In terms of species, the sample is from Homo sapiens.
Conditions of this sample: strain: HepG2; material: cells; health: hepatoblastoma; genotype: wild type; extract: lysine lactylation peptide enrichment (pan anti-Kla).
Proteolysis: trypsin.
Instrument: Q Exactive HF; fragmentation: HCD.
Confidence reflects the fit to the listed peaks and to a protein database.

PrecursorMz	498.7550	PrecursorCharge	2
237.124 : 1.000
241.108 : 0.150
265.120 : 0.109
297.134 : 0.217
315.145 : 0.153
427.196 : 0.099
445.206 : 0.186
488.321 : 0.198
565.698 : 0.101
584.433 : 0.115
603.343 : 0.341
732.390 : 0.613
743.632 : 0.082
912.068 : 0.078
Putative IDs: {"TYEDLK(lac)R": 0.90}
Modified residues: lactylation on K6
Calculated mass: 995.4924 Da
Error: +3.1 ppm
Bond coverage: 3 of 6
From protein: Splicing factor 3A subunit 3 (SF3A3, Q12874)
Position in protein: 491-497
Protein's organism: Homo sapiens
Measured neutral mass: 995.495 Da
Stretches of unproven order: T1-Y2, L5-R7
Assigned peaks: a2 at 237.124; b2 at 265.120; y3 at 488.321; y4 at 603.343; y5 at 732.390